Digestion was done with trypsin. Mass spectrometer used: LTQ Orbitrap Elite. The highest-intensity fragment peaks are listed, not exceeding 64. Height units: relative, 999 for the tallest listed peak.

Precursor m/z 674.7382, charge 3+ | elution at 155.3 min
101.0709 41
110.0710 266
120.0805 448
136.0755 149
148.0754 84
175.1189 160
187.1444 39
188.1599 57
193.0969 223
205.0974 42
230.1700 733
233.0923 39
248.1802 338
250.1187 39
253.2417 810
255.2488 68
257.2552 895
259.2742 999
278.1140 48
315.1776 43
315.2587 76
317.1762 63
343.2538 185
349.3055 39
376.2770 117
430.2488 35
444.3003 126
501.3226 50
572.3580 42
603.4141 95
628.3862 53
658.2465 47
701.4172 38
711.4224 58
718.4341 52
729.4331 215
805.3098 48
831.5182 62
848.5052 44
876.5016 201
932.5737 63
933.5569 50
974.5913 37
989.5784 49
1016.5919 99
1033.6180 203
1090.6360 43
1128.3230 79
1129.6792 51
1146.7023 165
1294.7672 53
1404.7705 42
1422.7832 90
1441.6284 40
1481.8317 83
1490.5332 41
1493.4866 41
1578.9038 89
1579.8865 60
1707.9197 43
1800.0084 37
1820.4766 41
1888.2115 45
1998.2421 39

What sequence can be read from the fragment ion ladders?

The precursor is at m/z 674.7382, its charge is 3+, and its neutral mass is 2021.193 Da.

Reading from the C-terminal end, the y series starts at water plus a proton (19.018):
y1 175.1189: +156.1011 = R
y3 603.4141: +428.2952 = a gap that may be A + K(+229.16) (this step gives no order)
y4 718.4341: +115.0200 = D
y5 831.5182: +113.0841 = L/I
y6 932.5737: +101.0555 = T
y7 1033.6180: +101.0443 = T
y8 1146.7023: +113.0843 = L/I
y? 1578.9038: +432.2015 = a gap that this step does not resolve
Intact peptide (MH+) less the final y ion: 443.30 = a gap that may be L/I + T, after taking off the terminal +229.16 (this step gives no order)

b ladder from the N-terminus, baseline proton = 1.007:
b1 343.2538: +342.2465 = L/I with the terminal +229.16
b2 444.3003: +101.0465 = T
b4 628.3862: +184.0859 = a gap that may be P + S (this step gives no order)
b5 729.4331: +101.0469 = T
b6 876.5016: +147.0685 = F
b7 989.5784: +113.0768 = L/I
b8 1090.6360: +101.0576 = T

That gives [+229.1629]-LT{184.0859}TFLTTLD{428.2952}R; these steps do not settle the rest. Mass does not tell L from I, so L stands for either.

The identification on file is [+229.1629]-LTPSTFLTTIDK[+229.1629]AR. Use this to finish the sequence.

PS weighs 184.085, for the gap of 184.0859.
K[+229.1629]A weighs 428.295, for the gap of 428.2952.
Calculated mass 2021.193 Da; observed 2021.193 Da.

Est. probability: 99%
Peak identities:
y1	175.1189
y3	603.4141
y4	718.4341
y5	831.5182
y6	932.5737
y7	1033.6180
y8	1146.7023
y12	1578.9038
b1	343.2538
b2	444.3003
b4	628.3862
b5	729.4331
b6	876.5016
b7	989.5784
b8	1090.6360
y4-NH3	701.4172
y7-NH3	1016.5919
y8-NH3	1129.6792
b5-H2O	711.4224
a1	315.2587
a6	848.5052
imm. F	120.0805
intact tag	230.1700